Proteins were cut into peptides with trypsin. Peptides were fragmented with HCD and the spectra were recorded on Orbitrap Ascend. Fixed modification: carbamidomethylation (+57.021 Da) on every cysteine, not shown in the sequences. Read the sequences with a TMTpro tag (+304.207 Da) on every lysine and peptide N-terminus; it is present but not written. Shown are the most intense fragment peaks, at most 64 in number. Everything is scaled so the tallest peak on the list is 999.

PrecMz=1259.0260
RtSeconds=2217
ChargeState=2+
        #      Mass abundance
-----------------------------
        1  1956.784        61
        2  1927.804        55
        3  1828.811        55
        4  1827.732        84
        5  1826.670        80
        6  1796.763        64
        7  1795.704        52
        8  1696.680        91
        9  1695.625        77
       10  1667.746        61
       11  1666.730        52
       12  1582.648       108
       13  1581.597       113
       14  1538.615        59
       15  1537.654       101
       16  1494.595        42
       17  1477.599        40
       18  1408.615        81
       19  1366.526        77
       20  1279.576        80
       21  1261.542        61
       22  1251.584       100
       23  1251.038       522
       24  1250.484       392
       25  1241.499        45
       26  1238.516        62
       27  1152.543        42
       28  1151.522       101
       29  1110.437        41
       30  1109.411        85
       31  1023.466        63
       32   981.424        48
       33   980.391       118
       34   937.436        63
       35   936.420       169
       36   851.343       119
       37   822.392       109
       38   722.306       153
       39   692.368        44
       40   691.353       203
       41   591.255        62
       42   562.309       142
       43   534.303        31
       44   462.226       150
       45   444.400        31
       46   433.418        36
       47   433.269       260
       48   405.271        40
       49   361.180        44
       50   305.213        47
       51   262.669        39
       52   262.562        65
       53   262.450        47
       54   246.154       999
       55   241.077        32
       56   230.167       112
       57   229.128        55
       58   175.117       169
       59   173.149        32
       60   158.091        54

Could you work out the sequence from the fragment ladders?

Precursor at m/z 1259.0260 and 2+, hence neutral mass 2516.037 Da.

y-ion ladder, read starting at the C-terminus, from H2O plus a proton (19.018):
y1 175.117: +156.099 = R
y2 246.154: +71.037 = A
y3 361.180: +115.026 = D
y4 462.226: +101.046 = T
y6 722.306: +260.080 = possibly E + M
y7 851.343: +129.037 = E
y8 980.391: +129.048 = E
y? 1366.526: +386.135 = an open gap
y? 1494.595: +128.069 = Q
Mass difference, last y ion to MH+: 1022.45 = an open gap

b ladder, starting at 1.007 for a proton, read from the N-terminus:
b1 433.269: +432.262 = Q with the terminal +304.21
b2 562.309: +129.040 = E
b3 691.353: +129.044 = E
b4 822.392: +131.039 = M
b6 1023.466: +201.074 = possibly N + S
b7 1151.522: +128.056 = Q
b8 1279.576: +128.054 = Q
b9 1408.615: +129.039 = E
b10 1537.654: +129.039 = E

Result: QEEM{201.074}QQEEEE{260.080}TDAR, incomplete where a mass is shown.

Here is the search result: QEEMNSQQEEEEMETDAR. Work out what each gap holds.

The gap of 201.074 is NS, calculated 201.075.
The gap of 260.080 is ME, calculated 260.083.
Whole peptide: calculated 2516.060 Da, measured 2516.037.

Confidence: high
What each peak is: y1-17 158.09 | y1 175.12 | y2-17 229.13 | y2 246.15 | intact tag 305.21 | y3 361.18 | a1 405.27 | b1 433.27 | y4 462.23 | b2 562.31 | b3 691.35 | y6 722.31 | b4 822.39 | y7 851.34 | y8 980.39 | b6 1023.47 | b7 1151.52 | a8 1251.58 | b8 1279.58 | y11 1366.53 | b9 1408.62 | y12 1494.60 | b10 1537.65